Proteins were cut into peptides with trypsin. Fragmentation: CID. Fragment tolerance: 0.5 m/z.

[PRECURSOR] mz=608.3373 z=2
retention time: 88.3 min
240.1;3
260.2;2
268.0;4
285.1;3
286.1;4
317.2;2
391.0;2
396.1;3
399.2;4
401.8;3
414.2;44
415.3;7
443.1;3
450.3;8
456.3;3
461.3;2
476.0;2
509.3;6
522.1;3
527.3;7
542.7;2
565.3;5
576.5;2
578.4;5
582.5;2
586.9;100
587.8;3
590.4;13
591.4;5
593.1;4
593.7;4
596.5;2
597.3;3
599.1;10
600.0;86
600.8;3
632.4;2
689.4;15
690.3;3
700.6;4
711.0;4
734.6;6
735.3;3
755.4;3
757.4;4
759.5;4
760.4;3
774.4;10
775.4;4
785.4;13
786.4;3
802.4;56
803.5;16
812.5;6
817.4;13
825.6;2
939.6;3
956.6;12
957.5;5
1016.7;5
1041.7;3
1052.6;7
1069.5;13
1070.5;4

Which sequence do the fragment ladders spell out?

A precursor at m/z 608.3373 with charge 2+ means a neutral mass of 1214.660 Da.

Starting from water plus a proton (19.018), the y series reads from the C-terminus:
y2 260.2: +241.2 = maybe K/Q + L/I; order not shown
y3 317.2: +57.0 = G
y4 414.2: +97.0 = P
y5 527.3: +113.1 = L/I
y7 755.4: +228.1 = maybe D + L/I, or E + V, or M + P, or N + N; order not shown
y8 812.5: +57.1 = G
y10 1016.7: +204.2 = maybe F + G, or G + M(+15.99); order not shown
Taking the last y ion from MH+ leaves 199.0 = maybe A + K/Q; order not shown

Stepping through the b ions from the N-terminus, beginning from a proton (1.007):
b? 461.3: +460.3 = a stretch that the mass alone does not identify
b? 689.4: +228.1 = maybe D + L/I, or E + V, or M + P, or N + N; order not shown
b? 802.4: +113.0 = L/I
b? 956.6: +154.2 = maybe G + P; order not shown
b? 1069.5: +112.9 = L/I
Subtract the last b ion from the whole peptide (MH+, less water): 128.2 = K/Q

From these steps alone: <199.0><204.2>G<228.1>LPGL(K/Q). I and L are not distinguished.

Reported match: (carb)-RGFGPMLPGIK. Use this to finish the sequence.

199.0: (carb)-R, 199.107 by calculation
204.2: GF, 204.090 by calculation
228.1: PM, 228.093 by calculation
The whole peptide comes to 1214.659 Da, against 1214.660 measured.

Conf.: probable, 85%
Identified fragments: b7 at 802.4, y4 at 414.2, b7 iso1 at 803.5, b6 at 689.4, b7-NH3 at 785.4, b10 at 1069.5, b9 at 956.6, parent-H2O^2+ at 599.1, a7 at 774.4, b8^2+ at 450.3, y5 at 527.3, b10-NH3 at 1052.6, y4 iso1 at 415.3, y8 at 812.5, y10 at 1016.7, b9 iso1 at 957.5, b10 iso1 at 1070.5, b2-NH3 at 240.1, b6 iso1 at 690.3, b7-NH3 iso1 at 786.4, y7 at 755.4, y3 at 317.2, b4 at 461.3, y2 at 260.2